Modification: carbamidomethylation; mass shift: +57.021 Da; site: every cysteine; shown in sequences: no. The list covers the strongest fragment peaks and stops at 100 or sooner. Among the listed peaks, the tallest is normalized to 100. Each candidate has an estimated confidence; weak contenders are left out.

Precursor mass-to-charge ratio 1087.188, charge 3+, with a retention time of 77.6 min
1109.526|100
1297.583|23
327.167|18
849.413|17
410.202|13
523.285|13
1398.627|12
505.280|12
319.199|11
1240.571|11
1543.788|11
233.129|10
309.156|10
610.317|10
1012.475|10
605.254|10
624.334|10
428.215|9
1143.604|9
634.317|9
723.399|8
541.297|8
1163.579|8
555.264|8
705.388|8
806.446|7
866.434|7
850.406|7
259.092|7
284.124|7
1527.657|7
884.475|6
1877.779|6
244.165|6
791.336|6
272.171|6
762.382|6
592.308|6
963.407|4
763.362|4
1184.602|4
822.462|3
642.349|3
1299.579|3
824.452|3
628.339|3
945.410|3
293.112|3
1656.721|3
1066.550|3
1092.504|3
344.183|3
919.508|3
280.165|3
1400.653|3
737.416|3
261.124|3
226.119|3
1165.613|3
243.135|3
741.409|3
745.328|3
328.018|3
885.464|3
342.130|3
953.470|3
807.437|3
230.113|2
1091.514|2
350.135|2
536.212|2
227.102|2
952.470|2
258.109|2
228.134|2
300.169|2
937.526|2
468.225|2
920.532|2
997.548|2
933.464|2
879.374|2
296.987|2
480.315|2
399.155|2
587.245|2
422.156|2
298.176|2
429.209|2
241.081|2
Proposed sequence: SLPTQTITIELWGYEETGMPYSQEWTAK
Confidence: firm, 99%
Other possibilities: nothing close
Intensity explained: 64%; Species: Homo sapiens; Precursor neutral mass: 3258.542 Da
Annotation: 1109.526 y9, 1297.583 y11, 327.167 PTQ internal, 849.413 y7, 1398.627 y12, 505.280 y4, 319.199 y3, 1240.571 y10, 233.129 PY-CO internal, 309.156 y5-NH3 2+, 610.317 b6-H2O, 1012.475 y8, 605.254 PYSQE internal, 428.215 PTQT internal, 634.317 y5, 723.399 b7-H2O, 541.297 PTQTI internal, 555.264 y9 2+, 259.092 EE internal, 1527.657 y13, 791.336 PYSQEW internal, 762.382 y6, 642.349 PTQTIT internal, 824.452 b8-H2O, 628.339 b6, 293.112 YE internal, 1656.721 y14, 1092.504 y9-NH3, 344.183 TIE internal, 280.165 b3-H2O, 261.124 PY internal, 243.135 IE internal, 741.409 b7, 230.113 TQ internal, 1091.514 y9-H2O, 350.135 GYE internal, 536.212 WGYE internal, 258.109 QE internal, 300.169 LW internal, 937.526 b9-H2O, 422.156 YEE internal, 298.176 b3, 241.081 EE-H2O internal

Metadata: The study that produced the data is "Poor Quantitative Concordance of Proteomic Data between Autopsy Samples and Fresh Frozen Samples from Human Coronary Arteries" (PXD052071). The specimen is from Homo sapiens. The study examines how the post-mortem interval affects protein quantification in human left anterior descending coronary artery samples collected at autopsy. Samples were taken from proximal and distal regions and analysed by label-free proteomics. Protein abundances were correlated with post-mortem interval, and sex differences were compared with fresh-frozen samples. The sample: material: left anterior descending coronary artery, proximal segment. The protease here was trypsin. Spectra were recorded on Q Exactive HF using HCD fragmentation.